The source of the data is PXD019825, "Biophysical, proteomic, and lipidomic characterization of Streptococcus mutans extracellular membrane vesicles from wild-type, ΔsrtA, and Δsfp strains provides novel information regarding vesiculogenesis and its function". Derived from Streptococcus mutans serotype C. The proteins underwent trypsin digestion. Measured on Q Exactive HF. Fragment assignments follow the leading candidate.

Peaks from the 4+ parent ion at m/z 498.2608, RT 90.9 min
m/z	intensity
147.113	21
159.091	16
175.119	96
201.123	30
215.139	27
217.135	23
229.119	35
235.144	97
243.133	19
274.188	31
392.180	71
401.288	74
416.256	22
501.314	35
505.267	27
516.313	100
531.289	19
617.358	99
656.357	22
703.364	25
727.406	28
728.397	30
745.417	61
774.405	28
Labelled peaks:
y1: 175.119
y2: 274.188
y4: 501.314
y6: 703.364
y7: 774.405
b6: 656.357
First choice: AKIDDLVANFEASDNIVR (prob. 90%)
Theoretical neutral mass: 1989.0167 Da
Mass error: -1.3 ppm
Backbone bonds with an ion: 6 of 17
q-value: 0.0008
Observed mass: 1989.014 Da
Order not shown by the fragments: A1-L6, V7-E11, S13-D14, N15-I16
Probably mixed in: YVELIMQTDIIR (3+), giving b3 392.180, y3 401.288, b4 505.267, y4 516.313, y5 617.358, y6 745.417